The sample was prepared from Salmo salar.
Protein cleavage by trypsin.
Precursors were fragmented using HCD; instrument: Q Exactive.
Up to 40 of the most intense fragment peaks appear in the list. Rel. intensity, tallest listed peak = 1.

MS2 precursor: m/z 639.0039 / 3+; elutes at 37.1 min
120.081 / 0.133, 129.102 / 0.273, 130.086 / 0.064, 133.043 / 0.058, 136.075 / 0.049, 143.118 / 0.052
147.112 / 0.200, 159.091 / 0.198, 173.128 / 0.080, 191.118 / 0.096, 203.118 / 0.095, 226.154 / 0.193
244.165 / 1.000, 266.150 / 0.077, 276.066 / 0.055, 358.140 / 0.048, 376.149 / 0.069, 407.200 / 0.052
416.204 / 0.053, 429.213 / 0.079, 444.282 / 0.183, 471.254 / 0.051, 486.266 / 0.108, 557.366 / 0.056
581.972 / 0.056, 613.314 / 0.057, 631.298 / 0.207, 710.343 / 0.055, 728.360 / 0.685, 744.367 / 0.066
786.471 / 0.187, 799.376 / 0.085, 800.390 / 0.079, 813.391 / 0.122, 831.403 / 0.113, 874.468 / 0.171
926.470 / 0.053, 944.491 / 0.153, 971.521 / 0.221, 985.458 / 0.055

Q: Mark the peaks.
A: 147.112 -> y1 +K, 244.165 -> y2 +P, 874.468 -> y8, 971.521 -> y9 +P, 486.266 -> y9^2, 471.254 -> b4, 631.298 -> b5 +C(+57.02), 744.367 -> b6 +L, 831.403 -> b7 +S, 416.204 -> b7^2, 944.491 -> b8 +L, 129.102 -> y1-H2O, 130.086 -> y1-NH3, 226.154 -> y2-H2O, 120.081 -> b2-H2O^2, 813.391 -> b7-H2O, 407.200 -> b7-H2O^2, 926.470 -> b8-H2O, 266.150 -> int PPA, 276.066 -> int DC(+57.02), 133.043 -> imm C(cam)

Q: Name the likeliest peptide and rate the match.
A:
#1 KQVDC(+57.02)LSLPPATFVDPK	99%

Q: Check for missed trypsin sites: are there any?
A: 1 found, after K1.

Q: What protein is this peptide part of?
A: Apolipoprotein M (LOC123727780, A0ABM3D219), residues 173 to 189; number of other genes with the same peptide: 1.